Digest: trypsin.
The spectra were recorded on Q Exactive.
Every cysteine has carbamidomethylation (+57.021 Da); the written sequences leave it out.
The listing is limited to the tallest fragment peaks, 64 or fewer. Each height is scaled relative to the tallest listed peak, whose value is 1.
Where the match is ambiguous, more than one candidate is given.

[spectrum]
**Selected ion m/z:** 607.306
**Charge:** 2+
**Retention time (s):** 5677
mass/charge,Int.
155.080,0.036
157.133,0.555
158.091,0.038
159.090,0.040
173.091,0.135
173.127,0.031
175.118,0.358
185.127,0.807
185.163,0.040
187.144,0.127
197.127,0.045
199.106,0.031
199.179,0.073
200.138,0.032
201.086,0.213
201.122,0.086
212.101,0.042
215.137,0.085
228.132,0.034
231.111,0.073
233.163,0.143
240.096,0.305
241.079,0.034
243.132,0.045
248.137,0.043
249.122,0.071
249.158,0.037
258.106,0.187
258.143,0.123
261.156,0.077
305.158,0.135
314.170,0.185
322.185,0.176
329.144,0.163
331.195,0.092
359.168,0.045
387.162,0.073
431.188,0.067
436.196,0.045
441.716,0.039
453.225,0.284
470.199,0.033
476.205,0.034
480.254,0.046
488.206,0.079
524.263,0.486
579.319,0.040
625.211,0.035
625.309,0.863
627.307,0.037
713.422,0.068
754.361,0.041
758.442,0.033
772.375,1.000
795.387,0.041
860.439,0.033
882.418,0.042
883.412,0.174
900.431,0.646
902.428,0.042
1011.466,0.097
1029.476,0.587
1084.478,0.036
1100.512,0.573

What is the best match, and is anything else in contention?
  IAEQFTAMFR	confident

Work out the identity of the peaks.
175.118	y_1 +R
322.185	y_2 +F
453.225	y_3 +M
524.263	y_4 +A
625.309	y_5 +T
772.375	y_6 +F
900.431	y_7 +Q
1029.476	y_8 +E
1100.512	y_9 +A
185.127	b_2 +IA
314.170	b_3 +E
158.091	y_1-17
305.158	y_2-17
436.196	y_3-17
754.361	y_6-18
882.418	y_7-18
883.412	y_7-17
441.716	y_7-18^2
1011.466	y_8-18
157.133	a_2
155.080	internal TA-18
173.091	internal TA
201.086	internal AE
231.111	internal FT-18
240.096	internal EQ-18
249.122	internal FT
258.106	internal EQ
329.144	internal AEQ

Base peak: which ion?
m/z 772.375 is assigned as y_6, that is, the last 6 residues (FTAMFR), charge 1+.

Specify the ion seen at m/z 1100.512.
m/z 1100.512: y_9, the last 9 residues (AEQFTAMFR), charge 1+.